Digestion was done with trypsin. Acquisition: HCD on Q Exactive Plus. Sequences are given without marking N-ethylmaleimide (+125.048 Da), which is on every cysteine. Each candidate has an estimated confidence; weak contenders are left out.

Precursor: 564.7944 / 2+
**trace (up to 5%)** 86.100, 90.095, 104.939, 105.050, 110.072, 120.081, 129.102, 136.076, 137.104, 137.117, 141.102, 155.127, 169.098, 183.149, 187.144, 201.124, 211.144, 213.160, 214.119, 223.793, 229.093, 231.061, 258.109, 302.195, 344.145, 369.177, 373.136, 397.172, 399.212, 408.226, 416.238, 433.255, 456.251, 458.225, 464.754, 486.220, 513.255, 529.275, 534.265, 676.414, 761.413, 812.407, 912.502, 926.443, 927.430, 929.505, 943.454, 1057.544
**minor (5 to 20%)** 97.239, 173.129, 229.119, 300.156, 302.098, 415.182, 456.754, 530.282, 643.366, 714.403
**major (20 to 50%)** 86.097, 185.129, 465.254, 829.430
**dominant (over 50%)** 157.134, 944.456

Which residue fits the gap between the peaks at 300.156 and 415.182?
Measured gap 115.026 versus residue mass 115.027: a match to aspartate (D).

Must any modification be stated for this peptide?
Yes, record a heavy SILAC label on K10.

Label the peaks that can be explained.
155.127: y1 +K[Label:13C(6)15N(2)]; 302.195: y2 +F; 416.238: y3 +N; 530.282: y4 +N; 643.366: y5 +I; 714.403: y6 +A; 829.430: y7 +D; 944.456: y8 +D; 1057.544: y9 +L; 529.275: y9++; 185.129: b2 +AL; 300.156: b3 +D; 415.182: b4 +D; 486.220: b5 +A; 137.117: y1-H2O; 399.212: y3-NH3; 513.255: y4-NH3; 812.407: y7-NH3; 926.443: y8-H2O; 927.430: y8-NH3; 397.172: b4-H2O; 157.134: a2; 458.225: a5; 201.124: int LD-CO; 229.093: int NN; 229.119: int LD; 231.061: int DD; 302.098: int DDA; 344.145: int LDD; 86.097: Imm-L/I; 120.081: Imm-F

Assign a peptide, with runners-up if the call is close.
ALDDAINNFK[Label:13C(6)15N(2)]
Conf.: 0.99
Competing matches: none close

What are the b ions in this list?
b2, b3, b4 and b5.

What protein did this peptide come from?
T-complex protein 1 subunit theta (CCT8, Q7K3J0), residues 391 to 400.

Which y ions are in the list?
y1, y2, y3, y4, y5, y6, y7, y8 and y9.